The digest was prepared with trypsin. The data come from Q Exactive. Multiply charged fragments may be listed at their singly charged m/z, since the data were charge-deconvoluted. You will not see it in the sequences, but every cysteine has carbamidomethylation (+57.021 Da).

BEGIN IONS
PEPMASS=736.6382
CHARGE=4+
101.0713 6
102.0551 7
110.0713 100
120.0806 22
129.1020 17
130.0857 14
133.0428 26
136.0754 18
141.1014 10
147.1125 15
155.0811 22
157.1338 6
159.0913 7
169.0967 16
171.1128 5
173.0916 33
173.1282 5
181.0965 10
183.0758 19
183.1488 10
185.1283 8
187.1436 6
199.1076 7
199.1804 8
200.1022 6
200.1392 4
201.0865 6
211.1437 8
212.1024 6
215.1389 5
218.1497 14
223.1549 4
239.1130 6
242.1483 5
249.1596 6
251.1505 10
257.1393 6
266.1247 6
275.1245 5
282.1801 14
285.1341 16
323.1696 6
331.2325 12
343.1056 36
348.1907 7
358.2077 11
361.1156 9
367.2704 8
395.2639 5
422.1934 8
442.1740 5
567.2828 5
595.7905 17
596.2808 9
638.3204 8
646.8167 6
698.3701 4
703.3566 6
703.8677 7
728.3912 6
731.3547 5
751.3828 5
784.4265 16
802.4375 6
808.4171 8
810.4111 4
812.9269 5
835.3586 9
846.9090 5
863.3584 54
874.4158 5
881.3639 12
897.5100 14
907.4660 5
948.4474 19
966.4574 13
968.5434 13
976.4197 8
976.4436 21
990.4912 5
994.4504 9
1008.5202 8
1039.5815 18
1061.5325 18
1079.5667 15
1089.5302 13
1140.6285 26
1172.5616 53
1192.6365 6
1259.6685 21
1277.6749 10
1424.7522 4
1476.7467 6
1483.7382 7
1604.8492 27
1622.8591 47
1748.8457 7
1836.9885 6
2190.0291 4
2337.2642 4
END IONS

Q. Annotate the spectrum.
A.
| m/z | ion |
|---|---|
| 147.1125 | y1 +K |
| 218.1497 | y2 +A |
| 331.2325 | y3 +L |
| 784.4265 | y7 |
| 897.5100 | y8 +L |
| 968.5434 | y9 +A |
| 1039.5815 | y10 +A |
| 1140.6285 | y11 +T |
| 1277.6749 | y12 +H |
| 1424.7522 | y13 +F |
| 1622.8591 | y15 +PT |
| 1836.9885 | y17 +TL |
| 2337.2642 | y21 |
| 201.0865 | b2 +EA |
| 361.1156 | b3 +C |
| 881.3639 | b7 |
| 994.4504 | b8 +L |
| 129.1020 | y1-18 |
| 130.0857 | y1-17 |
| 200.1392 | y2-18 |
| 1259.6685 | y12-18 |
| 703.8677 | y13-18^2+ |
| 1604.8492 | y15-18 |
| 183.0758 | b2-18 |
| 343.1056 | b3-18 |
| 442.1740 | b4-18 |
| 863.3584 | b7-18 |
| 976.4436 | b8-18 |
| 1089.5302 | b9-18 |
| 595.7905 | b10-18^2+ |
| 751.3828 | b13-18^2+ |
| 102.0551 | a1 |
| 173.0916 | a2 |
| 966.4574 | a8 |
| 157.1338 | internal AL-28 |
| 171.1128 | internal PT-28 |
| 181.0965 | internal PT-18 |
| 183.1488 | internal LP-28 |
| 185.1283 | internal AL |
| 187.1436 | internal IT-28 |
| 199.1076 | internal PT |
| 211.1437 | internal LP |
| 215.1389 | internal IT |
| 223.1549 | internal HL-28 |
| 239.1130 | internal HT |
| 242.1483 | internal QL |
| 251.1505 | internal HL |
| 257.1393 | internal FH-28 |
| 266.1247 | internal HQ |
| 275.1245 | internal HH |
| 285.1341 | internal FH |
| 422.1934 | internal FHH |
| 101.0713 | immonium Q |
| 110.0713 | immonium H |
| 120.0806 | immonium F |
| 133.0428 | immonium C(cam) |

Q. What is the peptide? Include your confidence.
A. EACVFHHLITLPTFHTAALSTHQLAK (confident)

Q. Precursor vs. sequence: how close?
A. The error is +0.4 ppm relative to the theoretical m/z of 736.6379.